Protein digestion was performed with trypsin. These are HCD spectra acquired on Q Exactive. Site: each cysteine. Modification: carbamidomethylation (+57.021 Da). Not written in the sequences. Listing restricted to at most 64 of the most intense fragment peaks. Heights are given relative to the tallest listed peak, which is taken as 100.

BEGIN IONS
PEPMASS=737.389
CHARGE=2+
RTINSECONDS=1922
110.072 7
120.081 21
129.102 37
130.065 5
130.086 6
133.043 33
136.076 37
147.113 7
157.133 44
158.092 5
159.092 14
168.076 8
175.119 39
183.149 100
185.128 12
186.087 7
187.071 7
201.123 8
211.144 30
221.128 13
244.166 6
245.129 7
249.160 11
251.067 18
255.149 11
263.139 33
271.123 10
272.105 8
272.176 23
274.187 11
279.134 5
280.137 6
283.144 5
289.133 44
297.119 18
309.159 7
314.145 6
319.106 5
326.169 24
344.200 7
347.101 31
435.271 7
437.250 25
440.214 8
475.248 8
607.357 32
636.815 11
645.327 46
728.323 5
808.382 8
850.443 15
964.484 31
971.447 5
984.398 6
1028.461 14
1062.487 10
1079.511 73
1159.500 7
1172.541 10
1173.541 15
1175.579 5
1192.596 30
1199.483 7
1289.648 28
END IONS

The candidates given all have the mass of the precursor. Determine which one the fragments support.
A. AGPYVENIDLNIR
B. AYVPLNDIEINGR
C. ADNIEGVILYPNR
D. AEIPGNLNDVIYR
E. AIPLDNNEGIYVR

AIPLDNNEGIYVR, labeled E.

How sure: 0.99
Peak labels:
136.076,imm(Y)
157.133,a2
158.092,y1-NH3
175.119,y1
185.128,b2
274.187,y2
326.169,PLD internal
437.250,y3
440.214,PLDN internal
607.357,y5
636.815,y11-NH3^2+
645.327,y11^2+
850.443,y7
964.484,y8
1062.487,y9-NH3
1079.511,y9
1175.579,y10-NH3
1192.596,y10
1289.648,y11